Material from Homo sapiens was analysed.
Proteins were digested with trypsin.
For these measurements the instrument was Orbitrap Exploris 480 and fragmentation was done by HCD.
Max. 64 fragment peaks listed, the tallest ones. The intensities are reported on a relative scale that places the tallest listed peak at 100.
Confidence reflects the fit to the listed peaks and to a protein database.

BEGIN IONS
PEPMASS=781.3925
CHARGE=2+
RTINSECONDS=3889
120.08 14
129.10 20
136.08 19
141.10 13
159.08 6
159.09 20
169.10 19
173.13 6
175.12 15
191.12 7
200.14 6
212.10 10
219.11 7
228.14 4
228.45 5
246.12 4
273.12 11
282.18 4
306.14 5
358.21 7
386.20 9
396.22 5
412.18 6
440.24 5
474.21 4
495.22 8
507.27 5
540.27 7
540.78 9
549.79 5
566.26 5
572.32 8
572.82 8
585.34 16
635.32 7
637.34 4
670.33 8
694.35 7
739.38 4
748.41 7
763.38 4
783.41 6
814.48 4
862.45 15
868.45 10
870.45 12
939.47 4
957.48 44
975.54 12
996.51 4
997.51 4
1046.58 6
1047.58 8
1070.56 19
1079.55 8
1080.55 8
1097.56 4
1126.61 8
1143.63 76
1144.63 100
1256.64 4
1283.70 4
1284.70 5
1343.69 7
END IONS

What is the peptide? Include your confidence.
AFSWISSLTEHQR [99%]

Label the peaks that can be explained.
| m/z | ion |
|---|---|
| 120.08 | imm. F |
| 159.09 | imm. W |
| 175.12 | y(1) |
| 191.12 | a(2) |
| 219.11 | b(2) |
| 306.14 | b(3) |
| 440.24 | y(3) |
| 474.21 | b(4)-H2O |
| 670.33 | y(5) |
| 783.41 | y(6) |
| 870.45 | y(7) |
| 939.47 | y(8)-H2O |
| 957.48 | y(8) |
| 1070.56 | y(9) |
| 1256.64 | y(10) |
Likely co-fragmented peptide: ASNIKAPGEQTVPALNLQNAFR (3+, m/z 780.42): b(2) 159.08, b(3) 273.12, b(4) 386.20, y(4) 507.27, b(6) 585.34, y(5) 635.32, y(6) 748.41, y(7) 862.45, b(9) 868.45, y(8) 975.54, b(10) 996.51, y(9) 1046.58, b(11) 1097.56, y(10) 1143.63